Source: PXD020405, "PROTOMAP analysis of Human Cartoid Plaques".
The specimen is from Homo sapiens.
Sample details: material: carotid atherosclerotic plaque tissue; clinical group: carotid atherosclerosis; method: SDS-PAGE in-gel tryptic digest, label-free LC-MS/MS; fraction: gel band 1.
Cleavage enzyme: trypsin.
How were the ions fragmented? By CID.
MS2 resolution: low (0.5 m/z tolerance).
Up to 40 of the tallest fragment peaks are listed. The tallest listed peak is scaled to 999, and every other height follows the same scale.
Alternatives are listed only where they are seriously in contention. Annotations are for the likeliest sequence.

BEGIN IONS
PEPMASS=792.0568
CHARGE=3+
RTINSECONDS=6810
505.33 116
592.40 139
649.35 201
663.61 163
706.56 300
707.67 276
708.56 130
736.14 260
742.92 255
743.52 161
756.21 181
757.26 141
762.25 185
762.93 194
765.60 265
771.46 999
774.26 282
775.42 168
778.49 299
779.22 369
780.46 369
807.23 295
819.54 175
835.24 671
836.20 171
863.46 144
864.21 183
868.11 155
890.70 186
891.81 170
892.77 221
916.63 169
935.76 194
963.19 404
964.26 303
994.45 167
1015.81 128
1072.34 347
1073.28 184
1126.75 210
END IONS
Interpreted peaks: no assignments
Call: unknown
Precursor neutral mass: 2373.149 Da